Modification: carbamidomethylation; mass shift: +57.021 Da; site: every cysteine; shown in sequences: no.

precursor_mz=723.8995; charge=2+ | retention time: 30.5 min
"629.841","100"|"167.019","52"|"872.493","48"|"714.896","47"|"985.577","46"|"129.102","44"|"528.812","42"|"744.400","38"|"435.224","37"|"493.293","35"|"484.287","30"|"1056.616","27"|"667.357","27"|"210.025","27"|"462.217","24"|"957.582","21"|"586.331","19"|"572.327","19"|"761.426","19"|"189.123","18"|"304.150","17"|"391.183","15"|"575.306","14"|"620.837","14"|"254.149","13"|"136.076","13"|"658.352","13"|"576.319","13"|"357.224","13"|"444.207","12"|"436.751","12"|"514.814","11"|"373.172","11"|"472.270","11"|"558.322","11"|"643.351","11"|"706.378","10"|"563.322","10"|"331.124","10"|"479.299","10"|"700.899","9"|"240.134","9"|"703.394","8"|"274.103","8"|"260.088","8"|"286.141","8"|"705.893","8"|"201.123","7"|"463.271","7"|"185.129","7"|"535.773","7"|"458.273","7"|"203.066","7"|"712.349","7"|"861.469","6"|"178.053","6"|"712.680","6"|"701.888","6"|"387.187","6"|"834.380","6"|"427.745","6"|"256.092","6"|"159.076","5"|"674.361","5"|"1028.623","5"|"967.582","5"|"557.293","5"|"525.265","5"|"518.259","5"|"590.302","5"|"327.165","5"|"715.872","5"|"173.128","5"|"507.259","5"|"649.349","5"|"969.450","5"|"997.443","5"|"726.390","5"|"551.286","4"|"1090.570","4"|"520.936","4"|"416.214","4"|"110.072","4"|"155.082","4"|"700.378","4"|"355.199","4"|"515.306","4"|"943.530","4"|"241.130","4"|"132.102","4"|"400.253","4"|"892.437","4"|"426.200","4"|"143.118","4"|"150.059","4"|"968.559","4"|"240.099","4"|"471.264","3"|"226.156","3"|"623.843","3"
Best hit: VTRTQGTKIASDGL (99%)
Molecular formula: C60H107N19O22
Calculated monoisotopic mass: 1445.7838 Da
Intensity explained: 63%
Backbone bonds with an ion: 13 of 13
Fragment annotation:
y1 +L 132.10
y2 +G 189.12
y3 +D 304.15
y4 +S 391.18
y5 +A 462.22
y6 +I 575.31
y7 +K 703.39
y9 +GT 861.47
y11 +TQ 1090.57
y12²⁺ +R 623.84
y13²⁺ +T 674.36
b2 +VT 201.12
b3 +R 357.22
b4 +T 458.27
b5 +Q 586.33
b6 +G 643.35
b7 +T 744.40
b8 +K 872.49
b8²⁺ 436.75
b9 +I 985.58
b9²⁺ 493.29
b10 +A 1056.62
b10²⁺ 528.81
b11²⁺ +S 572.33
b12²⁺ +D 629.84
b13²⁺ +G 658.35
y3-H2O 286.14
y4-H2O 373.17
y5-H2O 444.21
y6-H2O 557.29
b7-H2O 726.39
b8-H2O²⁺ 427.75
b9-NH3 968.56
b9-H2O²⁺ 484.29
b11-H2O²⁺ 563.32
b12-H2O²⁺ 620.84
b13-H2O²⁺ 649.35
a2 173.13
a9 957.58
a10 1028.62
p-H2O²⁺ 714.90
int. GT 159.08
int. IA 185.13
int. SD 203.07
int. ASD-H2O 256.09
int. SDG 260.09
int. ASD 274.10
int. ASDG 331.12
int. IASD 387.19
int. GTKI 400.25

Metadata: Sample species: Homo sapiens. Sample conditions: material: prefrontal cortex, sarkosyl-insoluble filament extract; clinical group: FTLD-TDP type C; extract: sarkosyl-insoluble, chymotrypsin digest; fraction: 2. Proteolytic enzyme: chymotrypsin. For these measurements the instrument was Q Exactive Plus and fragmentation was done by HCD.